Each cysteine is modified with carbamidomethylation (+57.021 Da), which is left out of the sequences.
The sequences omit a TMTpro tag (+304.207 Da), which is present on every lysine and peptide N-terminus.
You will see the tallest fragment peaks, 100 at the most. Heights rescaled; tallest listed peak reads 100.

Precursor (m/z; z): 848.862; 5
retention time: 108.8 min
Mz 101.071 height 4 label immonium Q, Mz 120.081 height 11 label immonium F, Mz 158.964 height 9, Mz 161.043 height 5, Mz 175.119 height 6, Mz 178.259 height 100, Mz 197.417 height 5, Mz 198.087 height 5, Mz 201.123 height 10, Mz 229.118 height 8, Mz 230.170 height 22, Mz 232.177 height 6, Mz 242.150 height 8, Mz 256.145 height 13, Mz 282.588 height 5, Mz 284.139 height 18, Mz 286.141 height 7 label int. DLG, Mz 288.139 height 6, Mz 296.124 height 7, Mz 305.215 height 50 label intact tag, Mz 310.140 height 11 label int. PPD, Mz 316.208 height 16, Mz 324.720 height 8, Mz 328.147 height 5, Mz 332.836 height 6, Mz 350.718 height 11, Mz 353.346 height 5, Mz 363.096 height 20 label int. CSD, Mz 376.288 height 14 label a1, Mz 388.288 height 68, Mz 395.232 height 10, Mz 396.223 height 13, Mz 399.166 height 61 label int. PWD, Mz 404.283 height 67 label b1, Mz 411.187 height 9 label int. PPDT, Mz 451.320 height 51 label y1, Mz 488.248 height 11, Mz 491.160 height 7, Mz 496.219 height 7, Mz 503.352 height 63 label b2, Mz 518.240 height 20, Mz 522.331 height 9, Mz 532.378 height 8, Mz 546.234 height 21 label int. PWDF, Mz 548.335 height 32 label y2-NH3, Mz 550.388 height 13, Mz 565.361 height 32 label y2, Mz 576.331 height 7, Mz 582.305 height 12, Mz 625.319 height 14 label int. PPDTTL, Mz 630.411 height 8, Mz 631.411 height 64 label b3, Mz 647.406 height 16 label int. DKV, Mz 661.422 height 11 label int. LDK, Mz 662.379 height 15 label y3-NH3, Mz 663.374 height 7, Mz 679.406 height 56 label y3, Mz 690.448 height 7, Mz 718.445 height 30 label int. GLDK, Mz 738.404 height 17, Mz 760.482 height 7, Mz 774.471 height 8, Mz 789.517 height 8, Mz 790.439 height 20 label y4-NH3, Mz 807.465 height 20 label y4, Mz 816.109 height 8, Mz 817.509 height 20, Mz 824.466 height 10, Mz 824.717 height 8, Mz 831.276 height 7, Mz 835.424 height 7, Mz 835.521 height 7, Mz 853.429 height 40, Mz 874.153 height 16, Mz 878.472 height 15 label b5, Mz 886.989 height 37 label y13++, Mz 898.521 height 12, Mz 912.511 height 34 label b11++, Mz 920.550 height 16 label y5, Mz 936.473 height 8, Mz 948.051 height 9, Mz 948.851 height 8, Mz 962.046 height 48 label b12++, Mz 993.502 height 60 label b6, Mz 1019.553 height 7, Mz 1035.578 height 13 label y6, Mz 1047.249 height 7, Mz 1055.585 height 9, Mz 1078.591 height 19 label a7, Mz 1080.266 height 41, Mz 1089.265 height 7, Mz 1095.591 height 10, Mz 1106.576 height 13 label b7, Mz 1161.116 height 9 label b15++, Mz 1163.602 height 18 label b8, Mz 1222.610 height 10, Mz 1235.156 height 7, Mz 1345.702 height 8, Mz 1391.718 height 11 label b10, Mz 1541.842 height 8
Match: VVQCSDLGLDKVPWDFPPDTTLLDLQNNK (confidence 0.99)
PTMs: only the fixed ones
Elemental formula: C172[13C]21H306N40[15N]6O57S
Monoisotopic mass: 4239.2707 Da
Intensity explained: 55%
Backbone bonds with an ion: 18 of 28
From protein: Decorin (Dcn, P28654)
Position in protein: 59-87
Species: Mus musculus

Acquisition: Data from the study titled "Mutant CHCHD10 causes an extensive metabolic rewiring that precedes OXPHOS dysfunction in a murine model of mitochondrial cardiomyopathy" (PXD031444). Origin (species): Mus musculus. Sample details: material: heart. The proteins were cleaved with trypsin. Which instrument and fragmentation? Orbitrap Fusion Lumos and HCD.